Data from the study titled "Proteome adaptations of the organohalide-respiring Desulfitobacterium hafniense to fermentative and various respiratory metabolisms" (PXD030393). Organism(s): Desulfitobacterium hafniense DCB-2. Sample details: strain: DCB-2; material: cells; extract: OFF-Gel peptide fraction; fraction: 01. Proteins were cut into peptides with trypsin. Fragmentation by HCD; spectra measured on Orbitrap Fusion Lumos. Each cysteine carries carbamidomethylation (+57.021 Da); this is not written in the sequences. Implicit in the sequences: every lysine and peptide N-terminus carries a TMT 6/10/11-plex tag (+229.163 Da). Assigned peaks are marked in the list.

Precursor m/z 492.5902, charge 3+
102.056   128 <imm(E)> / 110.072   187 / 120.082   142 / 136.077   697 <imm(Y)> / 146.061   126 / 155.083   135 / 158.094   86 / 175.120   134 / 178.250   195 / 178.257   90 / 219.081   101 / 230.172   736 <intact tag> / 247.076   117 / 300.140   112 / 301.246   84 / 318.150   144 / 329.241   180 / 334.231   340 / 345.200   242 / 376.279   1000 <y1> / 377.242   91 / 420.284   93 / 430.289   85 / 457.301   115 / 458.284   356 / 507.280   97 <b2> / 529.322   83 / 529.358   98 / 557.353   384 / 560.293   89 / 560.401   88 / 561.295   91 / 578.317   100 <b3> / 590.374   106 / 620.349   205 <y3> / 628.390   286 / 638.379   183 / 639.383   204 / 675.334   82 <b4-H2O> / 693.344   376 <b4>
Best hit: SW[Trp->Kynurenin]ADYEDK - 90%
Molecular formula: C60[13C]8H100N12[15N]2O22; Calculated mass: 1474.7346 Da; Mass error: +9.6 ppm; Share of listed intensity explained: 42%; Bonds covered: 5 of 7; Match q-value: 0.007; Order not shown by the fragments: S1-W2, E6-D7